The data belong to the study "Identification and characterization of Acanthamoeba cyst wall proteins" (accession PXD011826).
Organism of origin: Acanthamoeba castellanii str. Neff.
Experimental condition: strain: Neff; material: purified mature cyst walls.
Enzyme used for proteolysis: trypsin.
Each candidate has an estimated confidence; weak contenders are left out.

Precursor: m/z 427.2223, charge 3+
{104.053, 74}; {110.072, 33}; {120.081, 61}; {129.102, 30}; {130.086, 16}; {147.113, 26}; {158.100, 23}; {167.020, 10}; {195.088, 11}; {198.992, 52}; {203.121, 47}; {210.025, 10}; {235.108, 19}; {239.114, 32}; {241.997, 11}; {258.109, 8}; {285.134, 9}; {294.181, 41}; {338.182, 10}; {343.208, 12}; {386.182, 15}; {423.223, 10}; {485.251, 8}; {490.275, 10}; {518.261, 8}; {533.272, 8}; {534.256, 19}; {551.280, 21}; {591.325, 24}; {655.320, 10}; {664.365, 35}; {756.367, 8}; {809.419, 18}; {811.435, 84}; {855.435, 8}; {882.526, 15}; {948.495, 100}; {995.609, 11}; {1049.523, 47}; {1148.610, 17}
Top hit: MVTHFIQEFK (near certain, 99%)
PTMs: none | Elemental formula: C60H90N14O15S | Explained intensity: 70% | Bonds covered: 8 of 9 | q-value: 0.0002 | Source protein: High molecular weight heat shock protein (ACA1_387860, L8GG56) | Protein's organism: Acanthamoeba castellanii | Measured neutral mass: 1278.645 Da | Residues the ladder does not order: V2-T3
Annotation: imm M at 104.053, imm H at 110.072, imm F at 120.081, y1-H2O+ at 129.102, y1-NH3+ at 130.086, y1+ at 147.113, a2+ at 203.121, internal-TH at 239.114, internal-QE at 258.109, internal-HF at 285.134, y2+ at 294.181, internal-VTH at 338.182, internal-THF at 386.182, y3+ at 423.223, internal-VTHF at 485.251, internal-FIQE at 518.261, y4-H2O+ at 533.272, y4-NH3+ at 534.256, y4+ at 551.280, y5+ at 664.365, y6+ at 811.435, y7+ at 948.495, y9+ at 1148.610